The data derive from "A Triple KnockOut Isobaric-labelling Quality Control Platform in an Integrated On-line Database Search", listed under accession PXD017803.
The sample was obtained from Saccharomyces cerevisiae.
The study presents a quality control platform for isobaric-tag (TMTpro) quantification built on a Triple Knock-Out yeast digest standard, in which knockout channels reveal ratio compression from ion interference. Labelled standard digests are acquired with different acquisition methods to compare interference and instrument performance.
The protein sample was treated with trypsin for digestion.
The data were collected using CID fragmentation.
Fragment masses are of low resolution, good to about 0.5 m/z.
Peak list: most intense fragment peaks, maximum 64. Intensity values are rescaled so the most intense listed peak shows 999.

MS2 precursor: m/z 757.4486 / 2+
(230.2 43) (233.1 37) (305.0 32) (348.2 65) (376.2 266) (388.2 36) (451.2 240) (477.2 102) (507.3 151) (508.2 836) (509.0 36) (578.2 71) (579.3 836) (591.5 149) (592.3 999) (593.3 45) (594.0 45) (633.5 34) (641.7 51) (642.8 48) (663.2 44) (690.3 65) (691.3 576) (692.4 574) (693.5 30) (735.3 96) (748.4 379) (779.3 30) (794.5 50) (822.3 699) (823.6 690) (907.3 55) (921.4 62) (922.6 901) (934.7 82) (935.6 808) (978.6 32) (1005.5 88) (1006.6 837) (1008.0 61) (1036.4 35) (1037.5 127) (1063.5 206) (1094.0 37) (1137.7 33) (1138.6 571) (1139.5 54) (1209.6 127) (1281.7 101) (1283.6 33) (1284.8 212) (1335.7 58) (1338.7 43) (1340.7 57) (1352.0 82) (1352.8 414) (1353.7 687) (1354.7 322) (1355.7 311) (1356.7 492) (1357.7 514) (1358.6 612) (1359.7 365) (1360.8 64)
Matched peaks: 451.2 y1, 508.2 y2, 579.3 y3, 692.4 y4, 922.6 y6, 1037.5 y7, 1138.6 y8, 376.2 b1, 477.2 b2, 592.3 b3, 691.3 b4, 822.3 b5, 1006.6 b7, 1063.5 b8, 348.2 a1, 794.5 a5, 978.6 a7, 748.4 parent-H2O++, 593.3 b3 13C, 693.5 y4 13C, 1139.5 y8 13C
Best candidate: [+304.2054]-ATDVMLAGK[+304.2054], 99%
Modified residues: an iTRAQ 8-plex tag on the N-terminus and an iTRAQ 8-plex tag on K9; Calculated monoisotopic mass: 1512.8795 Da; Share of listed intensity explained: 53%; Backbone bonds with an ion: 8 of 8; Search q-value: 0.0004; Neutral mass: 1512.883 Da